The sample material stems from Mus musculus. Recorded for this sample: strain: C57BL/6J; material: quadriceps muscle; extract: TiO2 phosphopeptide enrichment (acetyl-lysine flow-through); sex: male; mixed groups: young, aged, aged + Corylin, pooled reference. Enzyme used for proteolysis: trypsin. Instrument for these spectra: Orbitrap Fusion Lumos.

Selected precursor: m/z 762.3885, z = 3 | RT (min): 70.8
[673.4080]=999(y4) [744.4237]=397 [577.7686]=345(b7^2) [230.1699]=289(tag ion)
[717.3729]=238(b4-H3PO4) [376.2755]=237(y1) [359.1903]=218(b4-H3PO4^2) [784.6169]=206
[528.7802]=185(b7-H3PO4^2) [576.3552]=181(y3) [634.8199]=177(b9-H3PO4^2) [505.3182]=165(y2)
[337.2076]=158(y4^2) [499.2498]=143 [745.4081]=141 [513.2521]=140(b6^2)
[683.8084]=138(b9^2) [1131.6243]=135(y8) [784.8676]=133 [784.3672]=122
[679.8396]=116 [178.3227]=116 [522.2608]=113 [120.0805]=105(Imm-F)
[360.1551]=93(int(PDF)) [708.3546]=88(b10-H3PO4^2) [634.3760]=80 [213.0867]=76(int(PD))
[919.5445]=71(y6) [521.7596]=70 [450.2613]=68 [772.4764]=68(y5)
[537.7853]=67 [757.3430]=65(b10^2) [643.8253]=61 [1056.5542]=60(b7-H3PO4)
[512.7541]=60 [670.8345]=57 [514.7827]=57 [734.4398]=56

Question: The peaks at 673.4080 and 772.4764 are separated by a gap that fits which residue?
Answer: Gap: 99.0684 | Match: valine (V) | Residue mass: 99.0684

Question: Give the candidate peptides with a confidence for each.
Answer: [+229.1629]-LRC[+45.9877]S[+79.9663]PLEPDFVPAEK[+229.1629]
Confidence: confident

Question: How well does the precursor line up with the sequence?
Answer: Theoretical m/z 762.3874; mass error +1.5 ppm.

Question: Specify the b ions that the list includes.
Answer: b6, b7, b9 and b10.